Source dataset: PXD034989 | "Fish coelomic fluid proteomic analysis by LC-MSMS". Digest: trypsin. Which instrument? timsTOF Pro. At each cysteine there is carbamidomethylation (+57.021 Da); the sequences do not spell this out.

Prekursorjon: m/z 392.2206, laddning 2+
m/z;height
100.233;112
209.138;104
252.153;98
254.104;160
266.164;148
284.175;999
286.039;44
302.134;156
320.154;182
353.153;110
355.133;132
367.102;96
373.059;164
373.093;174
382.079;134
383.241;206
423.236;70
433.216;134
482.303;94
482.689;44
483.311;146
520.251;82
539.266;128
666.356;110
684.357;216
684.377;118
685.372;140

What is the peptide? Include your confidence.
{"VSDVVHK": 0.95}

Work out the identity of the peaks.
mz,ion
284.175,y2 +HK
383.241,y3 +V
482.303,y4 +V
684.377,y6 +SD
302.134,b3 +VSD
666.356,y6-H2O

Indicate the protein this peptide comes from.
Thyroxine-binding globulin (LOC116065880, A0A8C9YIC8, Sander lucioperca), residues 353 to 359; number of other genes with the same peptide: 2.